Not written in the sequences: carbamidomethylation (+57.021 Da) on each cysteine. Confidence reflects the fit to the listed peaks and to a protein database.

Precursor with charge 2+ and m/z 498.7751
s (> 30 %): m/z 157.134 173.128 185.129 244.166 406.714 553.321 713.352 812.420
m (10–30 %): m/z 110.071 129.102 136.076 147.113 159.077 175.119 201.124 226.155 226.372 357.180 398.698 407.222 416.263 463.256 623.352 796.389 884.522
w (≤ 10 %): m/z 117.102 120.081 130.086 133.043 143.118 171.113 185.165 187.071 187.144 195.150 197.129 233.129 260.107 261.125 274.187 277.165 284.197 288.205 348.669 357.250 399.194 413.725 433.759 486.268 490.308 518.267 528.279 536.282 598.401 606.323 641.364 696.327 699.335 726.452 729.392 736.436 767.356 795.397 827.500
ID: ALVCHQIR
Est. probability: 0.99
Molecular formula: C42H73N15O11S | Theoretical neutral mass: 995.5335 Da | Explained intensity: 52% | Bond coverage: 7 of 7 | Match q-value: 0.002 | From protein: Unconventional myosin-Ib (MYO1B, O43795) | Taxon: Homo sapiens | Observed mass: 995.536 Da | Cleavage: one end was not made by the enzyme | Residues whose order the peaks leave open: none
Fragment ions:
175.12  y1
288.21  y2
416.26  y3
553.32  y4
277.17  y4^2
713.35  y5
357.18  y5^2
812.42  y6
406.71  y6^2
463.26  y7^2
185.13  b2
284.20  b3
696.33  y5-17
348.67  y5-17^2
795.40  y6-17
157.13  a2
260.11  VC internal
110.07  H immonium
133.04  C(cam) immonium

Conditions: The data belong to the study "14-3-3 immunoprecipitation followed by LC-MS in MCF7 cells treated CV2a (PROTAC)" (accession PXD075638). Derived from Homo sapiens. Conditions of this sample: strain: MCF7; material: cells; extract: pan-14-3-3 immunoprecipitation. The sample was digested using trypsin. MS/MS on Orbitrap Exploris 480, fragmentation by HCD.